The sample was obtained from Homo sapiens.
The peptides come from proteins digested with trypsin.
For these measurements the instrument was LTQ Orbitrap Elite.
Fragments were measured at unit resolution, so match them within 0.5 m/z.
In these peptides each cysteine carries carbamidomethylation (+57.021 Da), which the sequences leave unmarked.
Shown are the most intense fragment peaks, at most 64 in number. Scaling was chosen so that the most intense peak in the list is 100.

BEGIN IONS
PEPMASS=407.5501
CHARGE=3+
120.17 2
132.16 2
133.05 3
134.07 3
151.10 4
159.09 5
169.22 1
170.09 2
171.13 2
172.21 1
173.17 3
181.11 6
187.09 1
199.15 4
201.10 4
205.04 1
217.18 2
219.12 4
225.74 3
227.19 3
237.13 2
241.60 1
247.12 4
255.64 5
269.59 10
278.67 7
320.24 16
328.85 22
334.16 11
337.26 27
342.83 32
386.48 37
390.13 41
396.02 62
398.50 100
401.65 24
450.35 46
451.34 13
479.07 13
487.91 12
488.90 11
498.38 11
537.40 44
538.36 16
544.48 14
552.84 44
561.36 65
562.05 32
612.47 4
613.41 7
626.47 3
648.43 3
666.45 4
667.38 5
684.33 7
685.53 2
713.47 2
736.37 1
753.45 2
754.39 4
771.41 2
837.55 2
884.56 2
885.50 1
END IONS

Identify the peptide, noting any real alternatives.
VFHGNESLWK[Label:2H(4)]
ID confidence: confident, 99%

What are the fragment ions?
[(151.10, "y1"), (337.26, "y2"), (450.35, "y3"), (225.74, "y3^2+"), (537.40, "y4"), (666.45, "y5"), (837.55, "y7"), (487.91, "y8^2+"), (561.36, "y9^2+"), (247.12, "b2"), (684.33, "b6"), (342.83, "b6^2+"), (771.41, "b7"), (386.48, "b7^2+"), (884.56, "b8"), (134.07, "y1-NH3"), (320.24, "y2-NH3"), (648.43, "y5-H2O"), (479.07, "y8-H2O^2+"), (754.39, "b7-NH3"), (219.12, "a2"), (401.65, "p-H2O^3+"), (159.09, "imm(W)"), (451.34, "y3 13C"), (538.36, "y4 13C"), (685.53, "b6 13C"), (885.50, "b8 13C")]

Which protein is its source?
Dehydrogenase/reductase SDR family member 2, mitochondrial (DHRS2, Q13268), residues 225 to 234.

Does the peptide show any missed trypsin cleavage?
Zero.